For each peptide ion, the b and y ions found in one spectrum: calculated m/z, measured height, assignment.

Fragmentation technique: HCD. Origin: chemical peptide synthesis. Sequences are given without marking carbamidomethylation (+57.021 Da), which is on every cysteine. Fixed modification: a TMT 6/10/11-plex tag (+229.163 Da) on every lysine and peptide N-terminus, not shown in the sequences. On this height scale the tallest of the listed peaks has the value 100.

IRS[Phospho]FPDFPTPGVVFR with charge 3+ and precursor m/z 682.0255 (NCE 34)
175.119=22% [y1+]
250.181=12% [b2++]
333.681=28% [b3++]
337.703=21% [y6++]
343.254=7% [b1+]
421.256=4% [y3+]
499.355=7% [b2+]
513.255=100% [b6++]
577.346=13% [y5+]
586.789=16% [b7++]
674.398=59% [y6+]
685.839=5% [b9++]
775.446=11% [y7+]
812.410=6% [b12++]
872.499=47% [y8+]
1019.567=53% [y9+]
1025.502=5% [b6+]
1231.647=16% [y11+]
1378.715=4% [y12+]

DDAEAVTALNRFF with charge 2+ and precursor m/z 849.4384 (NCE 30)
313.155=9% [y2+]
345.197=32% [b1+]
460.224=100% [b2+]
469.256=6% [y3+]
531.261=12% [b3+]
583.299=7% [y4+]
660.304=37% [b4+]
693.365=96% [b11++]
696.383=5% [y5+]
731.341=32% [b5+]
766.899=56% [b12++]
767.420=39% [y6+]
830.409=41% [b6+]
868.468=34% [y7+]
931.457=20% [b7+]
967.536=14% [y8+]
1002.494=22% [b8+]
1038.573=35% [y9+]
1115.578=16% [b9+]
1167.616=9% [y10+]
1229.621=6% [b10+]
1238.653=67% [y11+]
1353.680=20% [y12+]

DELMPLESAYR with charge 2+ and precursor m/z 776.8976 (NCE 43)
175.119=64% [y1+]
338.182=11% [y2+]
345.197=56% [b1+]
409.219=19% [y3+]
474.240=100% [b2+]
496.251=42% [y4+]
587.324=90% [b3+]
625.294=6% [y5+]
718.364=95% [b4+]
738.378=3% [y6+]
815.417=5% [b5+]
835.431=26% [y7+]
928.501=8% [b6+]
966.471=10% [y8+]
1057.544=5% [b7+]
1079.555=11% [y9+]
1144.576=2% [b8+]
1208.598=17% [y10+]
1215.613=1% [b9+]
1378.676=3% [b10+]

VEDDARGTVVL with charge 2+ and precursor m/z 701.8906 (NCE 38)
132.102=3% [y1+]
231.170=11% [y2+]
329.239=25% [b1+]
330.239=2% [y3+]
458.240=15% [b6++]
486.751=4% [b7++]
537.275=10% [b8++]
573.308=36% [b3+]
586.809=28% [b9++]
636.343=28% [b10++]
644.409=3% [y6+]
688.335=100% [b4+]
715.446=98% [y7+]
759.372=11% [b5+]
830.473=28% [y8+]
915.473=3% [b6+]
945.500=9% [y9+]
1074.543=19% [y10+]

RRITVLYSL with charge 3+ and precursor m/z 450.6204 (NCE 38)
132.102=50% [y1+]
219.134=34% [y2+]
271.690=3% [b2++]
328.232=1% [b3++]
378.756=12% [b4++]
386.271=2% [b1+]
428.290=45% [b5++]
484.832=100% [b6++]
566.364=36% [b7++]
609.880=7% [b8++]
855.573=3% [b5+]
968.657=4% [b6+]